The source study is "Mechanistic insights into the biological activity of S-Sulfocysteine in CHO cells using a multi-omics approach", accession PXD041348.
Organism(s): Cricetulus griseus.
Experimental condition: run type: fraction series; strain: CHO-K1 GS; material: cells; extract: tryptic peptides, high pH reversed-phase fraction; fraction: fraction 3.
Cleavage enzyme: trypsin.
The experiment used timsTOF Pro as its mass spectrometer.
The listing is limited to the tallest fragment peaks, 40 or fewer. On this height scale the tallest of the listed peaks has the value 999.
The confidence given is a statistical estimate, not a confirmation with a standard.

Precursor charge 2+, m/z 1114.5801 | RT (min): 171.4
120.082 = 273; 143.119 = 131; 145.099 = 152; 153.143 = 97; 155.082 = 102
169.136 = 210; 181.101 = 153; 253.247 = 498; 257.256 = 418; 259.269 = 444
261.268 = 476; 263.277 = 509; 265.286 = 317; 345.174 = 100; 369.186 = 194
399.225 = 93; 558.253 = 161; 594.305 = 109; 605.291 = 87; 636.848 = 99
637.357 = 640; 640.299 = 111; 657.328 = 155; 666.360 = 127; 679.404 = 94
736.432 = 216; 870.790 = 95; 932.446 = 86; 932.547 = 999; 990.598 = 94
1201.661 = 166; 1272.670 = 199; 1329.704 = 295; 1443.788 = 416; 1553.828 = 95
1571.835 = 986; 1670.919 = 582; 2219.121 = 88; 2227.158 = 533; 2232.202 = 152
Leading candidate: (+304.21)-LGFGGPVGPDAGLEVFGTAY (0.90)
Theoretical neutral mass: 2227.1486 Da
Mass error: -1.3 ppm
Share of listed intensity explained: 40%
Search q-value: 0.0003
Observed mass: 2227.146 Da
Specificity: one end was not made by the enzyme
Peak assignments: 120.082 -> F immonium | 399.225 -> internal-GLEV | 558.253 -> y5 | 657.328 -> y6 | 679.404 -> b4 | 736.432 -> b5 | 932.547 -> b7 | 1201.661 -> b10 | 1272.670 -> b11 | 1329.704 -> b12 | 1553.828 -> b14-H2O | 1571.835 -> b14 | 1670.919 -> b15